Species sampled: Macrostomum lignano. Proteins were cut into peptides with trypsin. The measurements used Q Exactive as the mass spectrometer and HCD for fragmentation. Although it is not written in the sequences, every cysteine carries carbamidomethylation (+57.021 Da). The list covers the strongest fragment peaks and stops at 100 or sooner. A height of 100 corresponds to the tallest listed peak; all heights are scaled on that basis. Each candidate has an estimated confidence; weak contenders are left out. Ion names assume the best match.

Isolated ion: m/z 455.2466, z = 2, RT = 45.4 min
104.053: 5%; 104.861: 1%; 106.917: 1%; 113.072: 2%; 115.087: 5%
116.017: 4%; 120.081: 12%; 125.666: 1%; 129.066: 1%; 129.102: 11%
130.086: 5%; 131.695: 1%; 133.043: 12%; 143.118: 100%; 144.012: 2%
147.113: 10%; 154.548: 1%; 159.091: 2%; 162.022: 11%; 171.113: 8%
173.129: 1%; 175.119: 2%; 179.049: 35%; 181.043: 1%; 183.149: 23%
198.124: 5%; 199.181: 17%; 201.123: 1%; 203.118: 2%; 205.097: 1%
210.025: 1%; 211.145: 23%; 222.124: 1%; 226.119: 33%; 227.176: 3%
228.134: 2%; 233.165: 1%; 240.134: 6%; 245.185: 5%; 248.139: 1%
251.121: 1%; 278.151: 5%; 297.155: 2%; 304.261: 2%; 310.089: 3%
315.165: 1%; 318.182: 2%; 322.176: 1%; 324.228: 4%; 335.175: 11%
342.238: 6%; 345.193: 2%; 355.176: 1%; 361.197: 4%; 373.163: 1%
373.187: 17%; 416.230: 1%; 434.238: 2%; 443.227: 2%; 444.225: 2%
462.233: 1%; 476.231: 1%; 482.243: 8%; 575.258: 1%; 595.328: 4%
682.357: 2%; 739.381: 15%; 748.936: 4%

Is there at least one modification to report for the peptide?
None to report.

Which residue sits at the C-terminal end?
Lysine, written K.

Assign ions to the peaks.
104.053 immonium M, 120.081 immonium F, 129.102 y1-H2O+, 130.086 y1-NH3+, 143.118 a2+, 147.113 y1+, 171.113 b2+, 173.129 int(SL-CO), 201.123 int(SL), 205.097 int(FG), 228.134 b3+, 278.151 y2+, 297.155 b4-H2O+, 315.165 b4+, 318.182 int(LFG), 335.175 y3+, 482.243 y4+, 595.328 y5+, 682.357 y6+, 739.381 y7+

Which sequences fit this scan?
GIGSLFGMK
Assignment confidence: 99%
Other contenders: none close

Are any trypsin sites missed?
Zero missed sites.

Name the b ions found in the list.
b2, b3 and b4.

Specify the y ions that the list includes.
y1, y2, y3, y4, y5, y6 and y7.